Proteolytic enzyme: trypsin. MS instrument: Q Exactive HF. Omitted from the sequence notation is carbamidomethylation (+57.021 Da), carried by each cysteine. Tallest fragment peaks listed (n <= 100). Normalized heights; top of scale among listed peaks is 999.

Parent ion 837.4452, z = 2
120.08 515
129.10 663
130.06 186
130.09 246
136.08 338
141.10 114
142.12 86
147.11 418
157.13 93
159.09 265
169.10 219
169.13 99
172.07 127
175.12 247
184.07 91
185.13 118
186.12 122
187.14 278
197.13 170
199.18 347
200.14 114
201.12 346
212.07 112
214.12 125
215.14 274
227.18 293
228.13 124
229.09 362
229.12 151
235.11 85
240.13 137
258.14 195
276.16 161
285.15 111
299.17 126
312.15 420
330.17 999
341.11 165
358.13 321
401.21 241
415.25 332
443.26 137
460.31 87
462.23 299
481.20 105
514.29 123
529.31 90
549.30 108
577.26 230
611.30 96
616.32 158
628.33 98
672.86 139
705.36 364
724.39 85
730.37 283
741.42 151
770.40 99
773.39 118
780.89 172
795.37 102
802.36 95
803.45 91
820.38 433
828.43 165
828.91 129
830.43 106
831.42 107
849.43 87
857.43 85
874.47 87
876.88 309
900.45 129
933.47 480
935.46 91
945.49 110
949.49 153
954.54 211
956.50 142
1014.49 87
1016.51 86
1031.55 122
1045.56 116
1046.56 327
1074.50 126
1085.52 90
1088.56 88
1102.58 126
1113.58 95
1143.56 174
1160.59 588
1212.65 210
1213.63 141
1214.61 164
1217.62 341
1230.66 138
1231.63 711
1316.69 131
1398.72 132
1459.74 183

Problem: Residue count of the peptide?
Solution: 14 residues in total.

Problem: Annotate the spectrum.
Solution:
m/z 147.11: y1 +K
m/z 276.16: y2 +E
m/z 462.23: y3 +W
m/z 577.26: y4 +D
m/z 705.36: y5 +K
m/z 820.38: y6 +D
m/z 933.47: y7 +L
m/z 1046.56: y8 +L
m/z 1160.59: y9 +N
m/z 1231.63: y10 +A
m/z 616.32: y10++
m/z 672.86: y11++ +I
m/z 1459.74: y12 +D
m/z 730.37: y12++
m/z 780.89: y13++ +T
m/z 215.14: b2 +LT
m/z 330.17: b3 +D
m/z 443.26: b4 +I
m/z 514.29: b5 +A
m/z 628.33: b6 +N
m/z 1212.65: b11
m/z 1398.72: b12 +W
m/z 129.10: y1-H2O
m/z 130.09: y1-NH3
m/z 258.14: y2-H2O
m/z 1143.56: y9-NH3
m/z 1213.63: y10-H2O
m/z 1214.61: y10-NH3
m/z 197.13: b2-H2O
m/z 312.15: b3-H2O
m/z 611.30: b6-NH3
m/z 724.39: b7-NH3
m/z 187.14: a2
m/z 415.25: a4
m/z 828.43: precursor-H2O++
m/z 157.13: internal-IA-CO
m/z 185.13: internal-IA
m/z 199.18: internal-LL-CO
m/z 200.14: internal-NL-CO
m/z 201.12: internal-DI-CO
m/z 227.18: internal-LL
m/z 228.13: internal-NL
m/z 229.12: internal-DI
m/z 299.17: internal-IAN
m/z 401.21: internal-TDIA
m/z 159.09: imm. W

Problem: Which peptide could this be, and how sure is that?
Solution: LTDIANLLDKDWEK
P(correct): 90%
Could also be: -